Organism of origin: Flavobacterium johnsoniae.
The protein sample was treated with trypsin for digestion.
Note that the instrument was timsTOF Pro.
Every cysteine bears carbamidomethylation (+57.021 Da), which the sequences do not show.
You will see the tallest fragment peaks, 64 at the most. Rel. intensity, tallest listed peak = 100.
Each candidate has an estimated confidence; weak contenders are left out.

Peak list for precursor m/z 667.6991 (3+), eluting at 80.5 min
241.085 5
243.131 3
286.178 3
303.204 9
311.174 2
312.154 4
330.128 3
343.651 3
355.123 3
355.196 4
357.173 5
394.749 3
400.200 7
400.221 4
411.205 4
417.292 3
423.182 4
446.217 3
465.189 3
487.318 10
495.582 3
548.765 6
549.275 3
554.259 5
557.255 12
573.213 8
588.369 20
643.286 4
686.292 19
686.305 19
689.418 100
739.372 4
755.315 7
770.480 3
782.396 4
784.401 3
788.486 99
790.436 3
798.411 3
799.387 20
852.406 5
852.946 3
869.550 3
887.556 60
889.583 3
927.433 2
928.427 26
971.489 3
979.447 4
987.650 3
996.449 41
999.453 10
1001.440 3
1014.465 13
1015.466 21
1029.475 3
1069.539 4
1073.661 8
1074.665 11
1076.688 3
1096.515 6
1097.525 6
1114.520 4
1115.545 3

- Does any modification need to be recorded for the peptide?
  Yes. To be listed: deamidation on Q6.

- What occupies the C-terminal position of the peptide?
  Lysine, symbol K.

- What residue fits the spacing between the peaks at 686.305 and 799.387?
  The gap amounts to 113.082; the matching residue is leucine or isoleucine (L/I) at residue mass 113.084.

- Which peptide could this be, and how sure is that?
  LAGDAQ(deam)ELESVVVTTALGVK, 95%

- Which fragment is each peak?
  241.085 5 n/a
243.131 3 n/a
286.178 3 y3-NH3
303.204 9 y3
311.174 2 n/a
312.154 4 n/a
330.128 3 AQ(deam)E internal
343.651 3 n/a
355.123 3 n/a
355.196 4 n/a
357.173 5 b4
394.749 3 y8^2
400.200 7 n/a
400.221 4 n/a
411.205 4 n/a
417.292 3 n/a
423.182 4 n/a
446.217 3 n/a
465.189 3 n/a
487.318 10 y5
495.582 3 n/a
548.765 6 n/a
549.275 3 n/a
554.259 5 n/a
557.255 12 b6
573.213 8 n/a
588.369 20 y6
643.286 4 n/a
686.292 19 n/a
686.305 19 b7
689.418 100 y7
739.372 4 n/a
755.315 7 n/a
770.480 3 y8-H2O
782.396 4 n/a
784.401 3 n/a
788.486 99 y8
790.436 3 n/a
798.411 3 n/a
799.387 20 b8
852.406 5 n/a
852.946 3 n/a
869.550 3 y9-H2O
887.556 60 y9
889.583 3 n/a
927.433 2 n/a
928.427 26 b9
971.489 3 n/a
979.447 4 n/a
987.650 3 n/a
996.449 41 n/a
999.453 10 n/a
1001.440 3 n/a
1014.465 13 n/a
1015.466 21 b10
1029.475 3 n/a
1069.539 4 n/a
1073.661 8 y11
1074.665 11 y11 13C
1076.688 3 n/a
1096.515 6 b11-H2O
1097.525 6 b11-H2O 13C
1114.520 4 b11
1115.545 3 n/a

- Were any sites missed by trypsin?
  Zero.